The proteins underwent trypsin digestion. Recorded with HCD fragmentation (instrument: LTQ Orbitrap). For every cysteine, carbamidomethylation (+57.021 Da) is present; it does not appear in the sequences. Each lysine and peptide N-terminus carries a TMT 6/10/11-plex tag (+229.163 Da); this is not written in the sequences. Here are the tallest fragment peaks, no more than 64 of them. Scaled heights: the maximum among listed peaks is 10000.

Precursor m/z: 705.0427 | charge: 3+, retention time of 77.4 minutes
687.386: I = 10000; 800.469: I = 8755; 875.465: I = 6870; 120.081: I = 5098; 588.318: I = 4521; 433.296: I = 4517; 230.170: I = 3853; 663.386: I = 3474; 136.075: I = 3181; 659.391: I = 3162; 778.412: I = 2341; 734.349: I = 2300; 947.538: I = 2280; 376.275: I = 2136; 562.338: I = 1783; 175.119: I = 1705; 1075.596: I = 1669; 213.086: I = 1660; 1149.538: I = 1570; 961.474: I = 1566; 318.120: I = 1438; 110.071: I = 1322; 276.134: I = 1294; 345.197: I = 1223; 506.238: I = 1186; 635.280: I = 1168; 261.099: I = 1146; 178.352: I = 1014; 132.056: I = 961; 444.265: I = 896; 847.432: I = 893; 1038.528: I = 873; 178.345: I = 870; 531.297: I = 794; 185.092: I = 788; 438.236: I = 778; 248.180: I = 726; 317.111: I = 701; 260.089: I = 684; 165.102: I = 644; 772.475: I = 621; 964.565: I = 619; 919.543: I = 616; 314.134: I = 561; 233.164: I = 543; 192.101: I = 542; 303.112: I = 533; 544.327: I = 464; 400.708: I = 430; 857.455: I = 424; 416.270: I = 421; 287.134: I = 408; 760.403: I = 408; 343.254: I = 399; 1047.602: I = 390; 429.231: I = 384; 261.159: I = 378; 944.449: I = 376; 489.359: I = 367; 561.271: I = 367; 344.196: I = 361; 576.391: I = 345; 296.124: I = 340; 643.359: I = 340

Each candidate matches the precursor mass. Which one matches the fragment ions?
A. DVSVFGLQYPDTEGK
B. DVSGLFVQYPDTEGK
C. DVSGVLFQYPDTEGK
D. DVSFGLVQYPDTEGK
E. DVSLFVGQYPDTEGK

DVSGVLFQYPDTEGK, labeled C.

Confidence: high
Fragment ions: Imm-F (120.08); Imm-Y (136.08); internal PD-CO (185.09); internal PD (213.09); whole tag (230.17); internal LF-CO (233.16); internal LF (261.16); internal FQ (276.13); internal PDT-H2O (296.12); internal PDT (314.13); b1 (345.20); y1 (376.28); a2 (416.27); y6-H2O++ (429.23); y2 (433.30); y6++ (438.24); b2 (444.27); b3 (531.30); y3-H2O (544.33); y3 (562.34); b4 (588.32); a5 (659.39); y4 (663.39); b5 (687.39); y5-H2O (760.40); a6 (772.48); y5 (778.41); b6 (800.47); y6-H2O (857.46); y6 (875.47); a7 (919.54); b7 (947.54); y7 (1038.53); a8 (1047.60); b8 (1075.60)